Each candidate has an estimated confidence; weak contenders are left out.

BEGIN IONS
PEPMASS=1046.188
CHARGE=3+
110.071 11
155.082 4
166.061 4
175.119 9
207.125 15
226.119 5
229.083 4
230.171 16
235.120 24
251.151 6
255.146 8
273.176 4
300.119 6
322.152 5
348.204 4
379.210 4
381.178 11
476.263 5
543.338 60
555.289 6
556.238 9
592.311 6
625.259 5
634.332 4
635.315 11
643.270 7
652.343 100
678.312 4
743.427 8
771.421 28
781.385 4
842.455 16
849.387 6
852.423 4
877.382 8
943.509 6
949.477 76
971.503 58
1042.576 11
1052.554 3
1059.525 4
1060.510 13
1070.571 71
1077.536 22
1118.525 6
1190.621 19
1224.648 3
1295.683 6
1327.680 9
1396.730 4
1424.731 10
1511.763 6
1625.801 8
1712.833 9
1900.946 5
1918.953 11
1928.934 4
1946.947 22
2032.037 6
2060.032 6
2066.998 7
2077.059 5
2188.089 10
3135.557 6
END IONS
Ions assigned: 110.071 is imm. H, 155.082 is int. PG, 175.119 is y1, 207.125 is int. PH-CO, 226.119 is int. QP, 229.083 is b2, 230.171 is tag ion, 235.120 is int. PH, 251.151 is int. HL, 255.146 is y2-NH3, 300.119 is b3, 322.152 is int. SPH, 348.204 is int. PHL, 379.210 is int. HLQ, 381.178 is int. EPPG, 476.263 is int. PHLQ, 555.289 is y5, 634.332 is y6-H2O, 635.315 is y6-NH3, 652.343 is y6, 743.427 is a5, 771.421 is b5, 781.385 is y7, 842.455 is b6, 852.423 is y8, 943.509 is a7, 949.477 is y9, 971.503 is b7, 1042.576 is a8, 1052.554 is b8-H2O, 1059.525 is y10-H2O, 1060.510 is y10-NH3, 1070.571 is b8, 1077.536 is y10, 1190.621 is y11, 1224.648 is b10, 1295.683 is b11, 1327.680 is y12, 1396.730 is b12, 1424.731 is y13, 1511.763 is y14, 1625.801 is b15, 1712.833 is b16, 1918.953 is a18, 1928.934 is b18-H2O, 1946.947 is b18, 2032.037 is a19, 2060.032 is b19, 2066.998 is y21, 2188.089 is b20
Proposed sequence: [+42.0106]-ADANK[+229.1629]AEVPGATGGDSPHLQPAEPPGEPR
Assignment confidence: very high, 99%
Mods: acetylation on the N-terminus and a TMT 6/10/11-plex tag on K5
Chemical formula: C131[13C]4H211N38[15N]O47
Calculated mass: 3135.5424 Da
From protein: Myelin expression factor 2 (MYEF2, Q9P2K5)
Measured neutral mass: 3135.542 Da
Order taken from the database: A1-D2, N4-K5, P9-G10, G13-D15, P25-P28

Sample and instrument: This one is from Homo sapiens. Recorded for this sample: strain: iPSC line with NKX2-1 GFP and SFTPC tdTomato reporters; material: iPSC-derived alveolar epithelial type 2 cells; genotype: doxycycline-inducible KRAS G12D in AAVS1; extract: whole proteome; tmt mix: doxycycline vs vehicle. Protease for the digest: trypsin. Mass spectrometer: Q Exactive HF-X. Fragment m/z values are singly charged equivalents where a charge could be assigned, and as recorded otherwise.